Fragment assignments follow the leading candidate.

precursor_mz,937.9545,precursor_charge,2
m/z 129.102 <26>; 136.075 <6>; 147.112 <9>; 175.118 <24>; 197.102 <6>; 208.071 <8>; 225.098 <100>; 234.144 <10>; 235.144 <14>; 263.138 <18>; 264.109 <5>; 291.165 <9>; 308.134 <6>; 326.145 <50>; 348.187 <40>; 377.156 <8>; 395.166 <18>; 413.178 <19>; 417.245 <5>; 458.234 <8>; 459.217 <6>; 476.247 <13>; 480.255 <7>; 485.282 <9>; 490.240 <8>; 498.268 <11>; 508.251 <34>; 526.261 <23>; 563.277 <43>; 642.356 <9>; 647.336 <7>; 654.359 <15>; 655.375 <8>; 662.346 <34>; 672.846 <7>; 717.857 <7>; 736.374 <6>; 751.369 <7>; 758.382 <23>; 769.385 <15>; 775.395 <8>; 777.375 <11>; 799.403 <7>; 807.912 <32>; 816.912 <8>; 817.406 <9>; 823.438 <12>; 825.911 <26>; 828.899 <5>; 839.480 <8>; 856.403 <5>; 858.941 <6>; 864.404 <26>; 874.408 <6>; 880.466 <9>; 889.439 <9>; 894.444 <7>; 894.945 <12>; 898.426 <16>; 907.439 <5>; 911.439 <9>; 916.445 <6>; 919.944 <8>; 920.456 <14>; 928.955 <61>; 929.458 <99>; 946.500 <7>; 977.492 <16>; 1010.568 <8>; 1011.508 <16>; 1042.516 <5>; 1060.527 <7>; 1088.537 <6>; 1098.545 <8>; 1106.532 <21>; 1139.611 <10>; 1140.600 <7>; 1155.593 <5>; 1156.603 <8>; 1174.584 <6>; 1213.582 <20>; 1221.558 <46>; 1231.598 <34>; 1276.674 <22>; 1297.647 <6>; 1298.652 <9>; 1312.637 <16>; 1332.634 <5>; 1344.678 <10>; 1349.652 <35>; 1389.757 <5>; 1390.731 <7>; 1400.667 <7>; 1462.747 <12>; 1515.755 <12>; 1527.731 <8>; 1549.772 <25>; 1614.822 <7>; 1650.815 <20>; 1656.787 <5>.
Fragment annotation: 147.112 is y1 +K; 234.144 is y2 +S; 291.165 is y3 +G; 348.187 is y4 +G; 476.247 is y5 +Q; 563.277 is y6 +S; 662.346 is y7 +V; 777.375 is y8 +D; 864.404 is y9 +S; 977.492 is y10 +L; 1106.532 is y11 +E; 1221.558 is y12 +D; 1349.652 is y13 +K; 1462.747 is y14 +L; 1549.772 is y15 +S; 775.395 is y15^2+; 1650.815 is y16 +T; 825.911 is y16^2+; 894.444 is y17^2+ +H; 225.098 is b2 +SH; 326.145 is b3 +T; 413.178 is b4 +S; 526.261 is b5 +L; 654.359 is b6 +K; 769.385 is b7 +D; 898.426 is b8 +E; 1011.508 is b9 +L; 1098.545 is b10 +S; 1213.582 is b11 +D; 1312.637 is b12 +V; 1527.731 is b14 +SQ; 129.102 is y1-H2O; 458.234 is y5-H2O; 459.217 is y5-NH3; 1332.634 is y13-NH3; 816.912 is y16-H2O^2+; 817.406 is y16-NH3^2+; 308.134 is b3-H2O; 395.166 is b4-H2O; 508.251 is b5-H2O; 751.369 is b7-H2O; 197.102 is a2; 498.268 is a5; 928.955 is precursor-H2O^2+; 894.945 is y17^2+ isotope; 929.458 is precursor-H2O^2+ isotope
Interpretation: SHTSLKDELSDVSQGGSK (99%)
Precursor mass error: -3.9 ppm
Cleavages seen: 17 of 17
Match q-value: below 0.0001
Neutral mass: 1873.894 Da
Residues the ladder does not order: none

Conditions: The study covers Homo sapiens and Mus musculus. The digesting enzyme was trypsin. Instrument for these spectra: Q Exactive.